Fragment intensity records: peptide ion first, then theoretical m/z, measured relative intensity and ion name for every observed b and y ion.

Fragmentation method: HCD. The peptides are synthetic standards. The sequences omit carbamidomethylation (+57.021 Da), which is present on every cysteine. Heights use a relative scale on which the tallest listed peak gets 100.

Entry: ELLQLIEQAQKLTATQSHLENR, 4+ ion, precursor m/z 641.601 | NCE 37
175.119 32 y1
243.134 100 b2
289.162 43 y2
334.677 17 y5^2
356.218 16 b3
378.193 17 y6^2
418.204 38 y3
442.223 11 y7^2
484.277 15 b4
492.746 17 y8^2
528.265 12 y9^2
531.289 50 y4
532.953 6 y14^3
575.639 10 y15^3
578.789 22 y10^2
618.654 31 y16^3
635.331 27 y11^2
656.348 23 y17^3
668.347 41 y5
694.043 18 y18^3
699.378 33 y12^2
755.379 65 y6
763.408 19 y13^2
798.926 23 y14^2
862.956 13 y15^2
883.438 35 y7
927.477 37 y16^2
984.019 20 y17^2
984.486 49 y8
1040.561 10 y18^2
1055.523 27 y9
1156.571 48 y10
1269.655 28 y11
1397.750 10 y12

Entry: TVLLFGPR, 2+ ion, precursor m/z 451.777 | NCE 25
175.119 1 y1
201.123 45 b2
238.634 1 y4^2
272.172 1 y2
295.176 1 y5^2
314.207 18 b3
329.193 14 y3
351.719 4 y6^2
401.253 1 y7^2
427.292 3 b4
476.262 41 y4
574.360 1 b5
589.346 33 y5
631.381 1 b6
702.430 100 y6
801.498 1 y7

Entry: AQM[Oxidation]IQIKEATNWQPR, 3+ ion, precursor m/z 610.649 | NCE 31
175.119 8 y1
200.103 65 b2
272.172 45 y2
347.138 26 b3
400.230 23 y3
460.222 8 b4
479.755 4 b8^2
565.291 35 y9^2
565.797 13 b10^2
586.310 43 y4
588.281 8 b5
621.833 23 y10^2
685.862 21 y11^2
700.353 40 y5
701.365 19 b6
742.404 45 y12^2
801.400 46 y6
815.922 100 y13^2
872.437 44 y7
879.951 3 y14^2
1001.480 59 y8
1129.575 38 y9
1130.587 14 b10
1242.659 18 y10
1370.718 6 y11

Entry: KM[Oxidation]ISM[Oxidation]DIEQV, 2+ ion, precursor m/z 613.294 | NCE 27
118.086 16 y1
246.145 32 y2
276.138 11 b2
369.662 13 b6^2
389.222 14 b3
490.725 27 b8^2
623.289 11 b5
738.316 61 b6
851.400 93 b7
980.443 100 b8
1108.501 16 b9

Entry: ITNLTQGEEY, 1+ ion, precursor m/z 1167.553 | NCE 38
182.081 13 y1
215.139 39 b2
329.182 100 b3
442.266 12 b4
543.314 6 b5
728.394 1 b7

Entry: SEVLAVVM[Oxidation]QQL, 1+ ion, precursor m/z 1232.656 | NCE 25
260.160 4 y2
316.150 11 b3
388.219 28 y3
429.234 10 b4
500.271 55 b5
535.254 75 y4
599.340 100 b6
634.323 67 y5
698.408 64 b7
733.391 25 y6
804.428 23 y7
845.444 59 b8
917.512 19 y8
973.502 45 b9
1016.581 4 y9
1101.561 55 b10

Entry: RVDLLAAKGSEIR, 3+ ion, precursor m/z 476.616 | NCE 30
175.119 11 y1
252.642 1 y4^2
256.177 1 b2
288.203 39 y2
299.190 3 b5^2
334.708 4 b6^2
345.201 26 y6^2
370.227 1 b7^2
371.204 18 b3
380.719 14 y7^2
416.238 10 y8^2
417.246 3 y3
462.785 7 b9^2
472.780 2 y9^2
484.288 38 b4
504.278 11 y4
506.301 2 b10^2
529.322 5 y10^2
561.299 100 y5
570.822 7 b11^2
586.835 1 y11^2
597.372 31 b5
627.364 1 b12^2
636.370 1 y12^2
668.409 36 b6
689.394 20 y6
739.446 34 b7
760.431 12 y7
831.468 8 y8
867.541 1 b8
944.552 1 y9

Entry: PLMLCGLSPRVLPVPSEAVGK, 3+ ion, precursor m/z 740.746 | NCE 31
147.113 25 y1
204.134 36 y2
211.144 100 b2
303.203 11 y3
342.185 42 b3
374.240 14 y4
455.269 8 b4
563.299 5 b10^2
612.833 6 b11^2
615.299 7 b5
669.375 15 b12^2
672.321 9 b6
687.367 28 y7
718.417 20 y14^2
767.436 9 b14^2
803.470 30 y16^2
883.485 85 y17^2
883.488 85 y9
940.027 43 y18^2
1005.547 80 y19^2
1062.089 21 y20^2

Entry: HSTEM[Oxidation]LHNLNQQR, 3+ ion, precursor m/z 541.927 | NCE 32
175.119 12 y1
225.098 31 b2
301.616 3 b5^2
303.178 6 y2
326.146 2 b3
386.707 1 y6^2
426.687 16 b7^2
431.236 9 y3
455.236 31 y7^2
483.709 21 b8^2
511.778 5 y8^2
540.251 6 b9^2
545.279 45 y4
585.296 7 y9^2
597.272 4 b10^2
602.224 12 b5
649.817 5 y10^2
658.363 49 y5
661.301 3 b11^2
700.341 24 y11^2
715.308 21 b6
725.331 1 b12^2
743.857 54 y12^2
772.406 100 y6
852.367 1 b7
909.465 25 y7
1022.549 5 y8

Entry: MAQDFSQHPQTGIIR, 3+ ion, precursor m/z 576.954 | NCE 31
175.119 11 y1
203.085 17 b2
288.203 3 y2
331.143 5 b3
392.737 14 y7^2
446.170 3 b4
458.309 5 y4
461.267 17 y8^2
525.296 4 y9^2
559.356 8 y5
568.812 28 y10^2
642.346 36 y11^2
687.415 6 y6
699.860 57 y12^2
763.889 29 y13^2
784.468 100 y7
799.408 40 y14^2
921.526 18 y8
1049.585 3 y9
1136.617 4 y10
1283.686 1 y11
1398.712 1 y12

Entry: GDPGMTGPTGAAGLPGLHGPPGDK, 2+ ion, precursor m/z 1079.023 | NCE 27
327.130 2 b4
416.214 2 y4
458.170 5 b5
513.267 11 y5
559.218 7 b6
570.288 16 y6
616.240 6 b7
707.347 7 y7
771.407 5 y17^2
799.918 8 y18^2
814.340 2 b9
850.442 14 y19^2
871.361 2 b10
915.962 5 y20^2
919.946 3 b21^2
942.399 5 b11
974.505 36 y10
992.999 100 y22^2
1013.436 4 b12
1087.589 4 y11
1144.611 11 y12
1183.541 10 b14
1215.648 8 y13
1286.685 2 y14
1343.707 4 y15
1450.699 2 b17
1541.807 8 y17
1587.758 5 b18
1598.828 9 y18
1699.876 3 y19

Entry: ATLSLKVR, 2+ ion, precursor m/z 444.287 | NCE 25
173.092 27 b2
175.119 8 y1
258.187 1 y4^2
274.187 9 y2
286.176 1 b3
301.703 15 y5^2
358.245 80 y6^2
373.208 6 b4
402.282 23 y3
408.769 52 y7^2
486.292 1 b5
515.366 27 y4
602.398 100 y5
713.456 5 b7
715.482 69 y6
816.530 4 y7

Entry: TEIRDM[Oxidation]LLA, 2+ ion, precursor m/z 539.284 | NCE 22
203.139 32 y2
231.098 20 b2
316.223 2 y3
344.182 2 b3
381.676 11 b6^2
438.218 100 b7^2
463.258 6 y4
488.760 1 y8^2
494.760 96 b8^2
500.283 3 b4
578.285 1 y5
615.310 1 b5
734.387 5 y6
762.345 13 b6
847.471 16 y7
875.429 99 b7
976.513 1 y8
988.513 4 b8